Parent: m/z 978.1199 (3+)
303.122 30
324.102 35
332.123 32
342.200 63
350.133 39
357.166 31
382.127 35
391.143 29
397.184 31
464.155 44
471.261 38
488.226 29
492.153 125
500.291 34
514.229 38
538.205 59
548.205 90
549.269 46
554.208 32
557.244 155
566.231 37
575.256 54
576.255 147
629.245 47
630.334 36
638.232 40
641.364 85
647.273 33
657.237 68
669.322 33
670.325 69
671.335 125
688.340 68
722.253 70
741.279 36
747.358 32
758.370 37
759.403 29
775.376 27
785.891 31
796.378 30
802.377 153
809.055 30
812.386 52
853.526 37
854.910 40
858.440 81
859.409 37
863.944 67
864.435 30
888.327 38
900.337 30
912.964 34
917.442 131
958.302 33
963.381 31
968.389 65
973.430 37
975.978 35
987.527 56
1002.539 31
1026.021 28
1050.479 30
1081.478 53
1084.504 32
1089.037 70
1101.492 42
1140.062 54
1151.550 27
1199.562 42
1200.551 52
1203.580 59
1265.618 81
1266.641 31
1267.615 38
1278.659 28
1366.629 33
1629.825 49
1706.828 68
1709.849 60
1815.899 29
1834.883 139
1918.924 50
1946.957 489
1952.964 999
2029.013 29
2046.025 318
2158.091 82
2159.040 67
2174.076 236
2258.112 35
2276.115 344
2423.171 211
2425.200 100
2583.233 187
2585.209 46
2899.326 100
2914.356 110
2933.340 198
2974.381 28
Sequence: EGYC(cam)FTEVLQNMC(cam)QIGSSNRNPVTK
ID confidence: good, 90%
Error: +2.2 ppm
Explained intensity: 30%
Bonds covered: 8 of 24
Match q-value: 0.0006
From protein: Fibrillin-1 (FBN1, P35555)
Location: 2336-2360
Protein's organism: Homo sapiens
Observed mass: 2931.338 Da
Peaks accounted for: b(3)-H2O (332.123) | internal EVL (342.200) | b(3) (350.133) | b(4)-H2O (492.153) | a(5) (629.245) | b(5) (657.237) | y(14)++ (796.378) | y(16)++ (917.442) | b(8)-H2O (968.389) | y(9) (1002.539) | b(9)-H2O (1081.478) | y(21)-NH3++ (1203.580) | y(17) (1946.957) | y(18)-NH3 (2029.013) | y(18) (2046.025) | y(20)-H2O (2258.112) | y(20) (2276.115) | y(21) (2423.171) | y(22) (2583.233)

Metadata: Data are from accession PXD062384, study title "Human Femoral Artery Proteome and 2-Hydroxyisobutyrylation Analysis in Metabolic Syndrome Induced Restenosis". Organism: Homo sapiens. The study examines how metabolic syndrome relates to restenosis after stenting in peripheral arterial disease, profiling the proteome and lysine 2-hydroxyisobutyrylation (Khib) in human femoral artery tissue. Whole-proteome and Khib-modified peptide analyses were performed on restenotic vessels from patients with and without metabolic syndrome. The proteins were cleaved with trypsin. For these measurements the instrument was timsTOF Pro. The software merged each recognised isotope cluster into one peak at charge 1.